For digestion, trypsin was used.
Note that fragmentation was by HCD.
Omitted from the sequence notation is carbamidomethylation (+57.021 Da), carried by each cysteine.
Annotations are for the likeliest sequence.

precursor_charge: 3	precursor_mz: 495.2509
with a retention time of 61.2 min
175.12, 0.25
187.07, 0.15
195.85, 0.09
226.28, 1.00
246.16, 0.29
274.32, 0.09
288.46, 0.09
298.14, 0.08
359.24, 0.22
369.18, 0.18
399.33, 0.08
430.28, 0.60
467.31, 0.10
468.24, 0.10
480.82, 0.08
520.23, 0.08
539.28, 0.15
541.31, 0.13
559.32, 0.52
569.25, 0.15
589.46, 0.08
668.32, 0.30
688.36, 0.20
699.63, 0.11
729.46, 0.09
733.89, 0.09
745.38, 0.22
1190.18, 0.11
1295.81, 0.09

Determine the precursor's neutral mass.
1482.731 Da. Working: subtract the proton mass 1.00728 from the m/z, then multiply by 3.

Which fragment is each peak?
| m/z | ion |
|---|---|
| 175.12 | y(1) |
| 187.07 | internal-GE |
| 246.16 | y(2) |
| 298.14 | internal-PAE |
| 359.24 | y(3) |
| 369.18 | internal-PAEA |
| 430.28 | y(4) |
| 468.24 | b(5) |
| 539.28 | b(6) |
| 541.31 | y(5)-H2O |
| 559.32 | y(5) |
| 569.25 | internal-PAEAAE |
| 668.32 | b(7) |
| 688.36 | y(6) |
| 745.38 | y(7) |

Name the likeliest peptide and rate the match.
VPAEAAEAGEEALAR
Confidence: firm

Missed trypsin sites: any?
No missed sites.